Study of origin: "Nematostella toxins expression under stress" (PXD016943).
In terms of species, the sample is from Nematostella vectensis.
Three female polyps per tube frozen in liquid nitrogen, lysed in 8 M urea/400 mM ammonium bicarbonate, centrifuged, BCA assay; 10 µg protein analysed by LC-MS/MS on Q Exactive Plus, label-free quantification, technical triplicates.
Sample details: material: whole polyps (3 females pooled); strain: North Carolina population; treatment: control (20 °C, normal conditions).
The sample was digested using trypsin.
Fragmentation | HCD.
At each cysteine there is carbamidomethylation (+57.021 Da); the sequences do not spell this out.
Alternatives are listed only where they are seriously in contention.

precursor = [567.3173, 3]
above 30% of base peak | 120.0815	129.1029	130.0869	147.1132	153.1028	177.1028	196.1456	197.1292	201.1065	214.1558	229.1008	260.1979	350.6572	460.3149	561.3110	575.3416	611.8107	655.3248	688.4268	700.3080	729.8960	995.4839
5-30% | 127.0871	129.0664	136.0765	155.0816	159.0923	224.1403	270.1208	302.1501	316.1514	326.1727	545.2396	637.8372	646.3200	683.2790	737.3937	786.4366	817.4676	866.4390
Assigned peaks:
147.1132 y1 +K
260.1979 y2 +I
460.3149 y4 +SL
575.3416 y5 +D
688.4268 y6 +L
817.4676 y7 +E
637.8372 y11^2+
729.8960 y13^2+ +AI
786.4366 y14^2+ +L
129.1029 y1-H2O
130.0869 y1-NH3
224.1403 b2-H2O
737.3937 b7-NH3
866.4390 b8-NH3
995.4839 b9-NH3
611.8107 b11-H2O^2+
655.3248 b12-H2O^2+
214.1558 a2
561.3110 p-H2O^3+
316.1514 LDS internal
Best match: QLAIRGDEELDSLIK
Estimated confidence: 99%
Lower-ranked matches: none
Molecular formula: C73H126N20O26
Theoretical neutral mass: 1698.9152 Da
Explained intensity: 51%
Protein match: Histone H2A (NEMVEDRAFT_v1g180812, A7RQH8)
Position in protein: 87-101
Species: Nematostella vectensis
Cleavage: one end was not made by the enzyme
Order not shown by the fragments: A3-I4, R5-E8, S12-L13